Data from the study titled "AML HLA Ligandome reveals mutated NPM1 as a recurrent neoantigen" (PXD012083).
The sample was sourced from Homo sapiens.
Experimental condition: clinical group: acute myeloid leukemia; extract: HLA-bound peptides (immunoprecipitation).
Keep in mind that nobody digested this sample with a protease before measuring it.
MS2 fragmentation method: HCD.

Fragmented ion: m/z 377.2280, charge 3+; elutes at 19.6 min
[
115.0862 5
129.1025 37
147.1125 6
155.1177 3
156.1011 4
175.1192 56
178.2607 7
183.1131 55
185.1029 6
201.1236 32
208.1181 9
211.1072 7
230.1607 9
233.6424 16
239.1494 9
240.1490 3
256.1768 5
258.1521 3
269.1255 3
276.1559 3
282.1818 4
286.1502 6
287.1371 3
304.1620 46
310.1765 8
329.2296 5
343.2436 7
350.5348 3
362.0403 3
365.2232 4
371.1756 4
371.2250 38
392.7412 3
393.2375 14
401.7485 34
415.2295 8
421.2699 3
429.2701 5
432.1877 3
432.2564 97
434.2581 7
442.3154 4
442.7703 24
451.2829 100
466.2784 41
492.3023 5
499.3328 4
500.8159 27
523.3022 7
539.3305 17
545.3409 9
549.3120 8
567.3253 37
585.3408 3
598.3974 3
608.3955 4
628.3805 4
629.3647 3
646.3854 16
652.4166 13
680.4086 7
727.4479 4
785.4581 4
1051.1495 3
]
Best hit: EVVRTIKER
Conf.: 99%
Mods: none
Calculated monoisotopic mass: 1128.6615 Da
Precursor error: +0.6 ppm
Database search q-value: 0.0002
Species: Homo sapiens
Neutral mass: 1128.662 Da
Annotated peaks:
[
115.0862 5 unknown
129.1025 37 unknown
147.1125 6 unknown
155.1177 3 unknown
156.1011 4 unknown
175.1192 56 y_1
178.2607 7 unknown
183.1131 55 unknown
185.1029 6 unknown
201.1236 32 a_2
208.1181 9 y_3-NH3^2+
211.1072 7 b_2-H2O
230.1607 9 unknown
233.6424 16 b_4-H2O^2+
239.1494 9 unknown
240.1490 3 unknown
256.1768 5 int. VR
258.1521 3 unknown
269.1255 3 unknown
276.1559 3 unknown
282.1818 4 unknown
286.1502 6 y_2-H2O
287.1371 3 y_2-NH3
304.1620 46 y_2
310.1765 8 b_3-H2O
329.2296 5 unknown
343.2436 7 unknown
350.5348 3 unknown
362.0403 3 unknown
365.2232 4 unknown
371.1756 4 unknown
371.2250 38 prec-H2O^3+
392.7412 3 y_6-H2O^2+
393.2375 14 y_6-NH3^2+
401.7485 34 y_6^2+
415.2295 8 y_3-NH3
421.2699 3 unknown
429.2701 5 unknown
432.1877 3 unknown
432.2564 97 y_3
434.2581 7 unknown
442.3154 4 unknown
442.7703 24 y_7-NH3^2+
451.2829 100 y_7^2+
466.2784 41 b_4-H2O
492.3023 5 y_8-NH3^2+
499.3328 4 int. RTIK
500.8159 27 y_8^2+
523.3022 7 unknown
539.3305 17 unknown
545.3409 9 y_4
549.3120 8 unknown
567.3253 37 b_5-H2O
585.3408 3 b_5
598.3974 3 unknown
608.3955 4 unknown
628.3805 4 y_5-H2O
629.3647 3 y_5-NH3
646.3854 16 y_5
652.4166 13 unknown
680.4086 7 b_6-H2O
727.4479 4 unknown
785.4581 4 y_6-NH3
1051.1495 3 unknown
]